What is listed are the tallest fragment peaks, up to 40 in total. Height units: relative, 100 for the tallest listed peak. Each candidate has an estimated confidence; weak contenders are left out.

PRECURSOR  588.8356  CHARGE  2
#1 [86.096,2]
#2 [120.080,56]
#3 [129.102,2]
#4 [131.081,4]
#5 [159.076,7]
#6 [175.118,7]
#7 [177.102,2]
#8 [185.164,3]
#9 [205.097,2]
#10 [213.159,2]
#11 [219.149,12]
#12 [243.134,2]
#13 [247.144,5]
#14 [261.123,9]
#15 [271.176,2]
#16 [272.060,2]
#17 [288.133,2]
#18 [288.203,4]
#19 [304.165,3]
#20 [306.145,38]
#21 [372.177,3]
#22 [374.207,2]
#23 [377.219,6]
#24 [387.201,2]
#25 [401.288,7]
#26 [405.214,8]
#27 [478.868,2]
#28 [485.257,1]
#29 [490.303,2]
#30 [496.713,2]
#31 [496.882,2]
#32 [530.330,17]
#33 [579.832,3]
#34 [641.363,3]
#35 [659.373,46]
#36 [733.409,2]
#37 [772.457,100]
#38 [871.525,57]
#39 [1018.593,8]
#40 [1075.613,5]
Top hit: TGFVLEEILR
Estimated confidence: almost certain, 99%
Modifications: none
Molecular formula: C54H89N13O16
Theoretical neutral mass: 1175.6550 Da
Precursor error: +1.4 ppm
Explained intensity: 95%
Bond coverage: 9 of 9
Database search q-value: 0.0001
Measured neutral mass: 1175.657 Da
Peak annotations: 86.096 [L/I immonium], 120.080 [F immonium], 131.081 [a2], 159.076 [b2], 175.118 [y1], 177.102 [int GF-CO], 185.164 [int VL-CO], 205.097 [int GF], 213.159 [int VL], 219.149 [int FV-CO], 243.134 [int LE], 247.144 [int FV], 271.176 [y2-NH3], 288.133 [b3-H2O], 288.203 [y2], 304.165 [int GFV], 306.145 [b3], 372.177 [int LEE], 377.219 [a4], 387.201 [b4-H2O], 401.288 [y3], 405.214 [b4], 485.257 [int LEEI], 530.330 [y4], 579.832 [p-H2O 2+], 641.363 [y5-H2O], 659.373 [y5], 772.457 [y6], 871.525 [y7], 1018.593 [y8], 1075.613 [y9]

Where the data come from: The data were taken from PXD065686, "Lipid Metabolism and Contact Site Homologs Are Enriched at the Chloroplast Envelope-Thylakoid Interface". This sample is of Lathyrus oleraceus origin. Pea chloroplasts were lysed, and membranes were separated on discontinuous then continuous sucrose gradients. Fractions were TCA-precipitated, gel-loaded and digested in-gel with trypsin. Peptides were run by nano-LC-MS/MS on a CSH C18 column with an Orbitrap Eclipse and searched with Mascot. The peptides come from proteins digested with trypsin. The instrument used was Orbitrap Eclipse.